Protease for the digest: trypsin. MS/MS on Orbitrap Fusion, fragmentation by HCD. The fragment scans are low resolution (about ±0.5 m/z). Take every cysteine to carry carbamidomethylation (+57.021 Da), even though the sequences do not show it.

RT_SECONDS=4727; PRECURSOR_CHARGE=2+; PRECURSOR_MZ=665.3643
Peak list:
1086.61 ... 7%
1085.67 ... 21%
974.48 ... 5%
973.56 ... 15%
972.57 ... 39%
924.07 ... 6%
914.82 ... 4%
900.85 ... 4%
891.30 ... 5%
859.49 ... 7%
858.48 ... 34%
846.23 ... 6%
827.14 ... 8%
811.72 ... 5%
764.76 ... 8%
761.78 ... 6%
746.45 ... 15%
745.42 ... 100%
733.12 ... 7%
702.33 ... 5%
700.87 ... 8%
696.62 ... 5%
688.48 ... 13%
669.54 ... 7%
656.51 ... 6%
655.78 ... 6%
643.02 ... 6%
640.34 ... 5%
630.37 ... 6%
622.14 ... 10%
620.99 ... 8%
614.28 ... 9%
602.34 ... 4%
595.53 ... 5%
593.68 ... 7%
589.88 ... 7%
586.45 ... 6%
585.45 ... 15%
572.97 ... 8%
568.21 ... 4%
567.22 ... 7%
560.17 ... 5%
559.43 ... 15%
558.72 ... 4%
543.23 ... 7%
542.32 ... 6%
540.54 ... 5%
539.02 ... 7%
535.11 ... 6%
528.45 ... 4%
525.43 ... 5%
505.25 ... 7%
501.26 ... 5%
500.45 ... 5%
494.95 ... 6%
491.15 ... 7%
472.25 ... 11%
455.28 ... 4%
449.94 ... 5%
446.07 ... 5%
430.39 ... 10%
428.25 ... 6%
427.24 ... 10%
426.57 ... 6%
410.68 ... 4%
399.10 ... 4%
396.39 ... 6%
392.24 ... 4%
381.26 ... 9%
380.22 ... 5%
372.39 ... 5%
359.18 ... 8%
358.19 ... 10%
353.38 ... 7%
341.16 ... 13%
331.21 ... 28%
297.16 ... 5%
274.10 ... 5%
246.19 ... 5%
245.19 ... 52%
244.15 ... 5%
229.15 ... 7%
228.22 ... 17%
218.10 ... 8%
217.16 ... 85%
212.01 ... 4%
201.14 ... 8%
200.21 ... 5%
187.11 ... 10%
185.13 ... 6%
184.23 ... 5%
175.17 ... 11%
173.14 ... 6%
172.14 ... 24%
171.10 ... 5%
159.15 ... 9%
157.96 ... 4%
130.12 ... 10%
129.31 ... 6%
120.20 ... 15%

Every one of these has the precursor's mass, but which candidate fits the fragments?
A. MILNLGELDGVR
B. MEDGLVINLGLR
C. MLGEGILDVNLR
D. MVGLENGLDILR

Candidate A, MILNLGELDGVR.

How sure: secure, 99%
Fragment annotation:
y1: 175.17
a2: 217.16
b2: 245.19
y3: 331.21
b3: 358.19
b4-17: 455.28
b4: 472.25
y5-17: 542.32
y5: 559.43
b5: 585.45
b5 13C: 586.45
y6: 688.48
y7: 745.42
y7 13C: 746.45
y8: 858.48
y8 13C: 859.49
y9: 972.57
y9 13C: 973.56
y10: 1085.67
y10 13C: 1086.61